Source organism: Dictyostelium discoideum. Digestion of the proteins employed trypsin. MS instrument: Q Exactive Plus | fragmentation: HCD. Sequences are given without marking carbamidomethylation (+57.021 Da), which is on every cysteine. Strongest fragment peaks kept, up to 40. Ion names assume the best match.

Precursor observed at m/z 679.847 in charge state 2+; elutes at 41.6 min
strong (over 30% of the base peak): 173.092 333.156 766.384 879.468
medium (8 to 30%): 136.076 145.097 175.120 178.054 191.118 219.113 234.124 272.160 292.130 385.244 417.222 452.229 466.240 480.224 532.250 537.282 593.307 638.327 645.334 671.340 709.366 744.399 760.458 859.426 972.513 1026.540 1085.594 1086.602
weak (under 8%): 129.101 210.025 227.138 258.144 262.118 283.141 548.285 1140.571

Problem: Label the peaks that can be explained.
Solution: y1 = 175.120; a2 = 191.118; b2 = 219.113; internal NF-CO = 234.124; internal NF = 262.118; internal FSG = 292.130; b3 = 333.156; a4 = 452.229; y4 = 466.240; b4 = 480.224; y5 = 537.282; b5 = 593.307; y6 = 638.327; y7 = 709.366; y8 = 766.384; y9 = 879.468; y10 = 1026.540; y11 = 1140.571

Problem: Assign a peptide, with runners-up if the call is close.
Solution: FANFIGATAFSGR
Certainty: 99%
Probably mixed in: TAVIIDVLDQNR/2 at m/z 678.88, with b2 = 173.092; b3 = 272.160; b4 = 385.244; y3 = 417.222; y4 = 532.250; y5 = 645.334; y6 = 744.399; y7 = 859.426; y8 = 972.513; y9 = 1085.594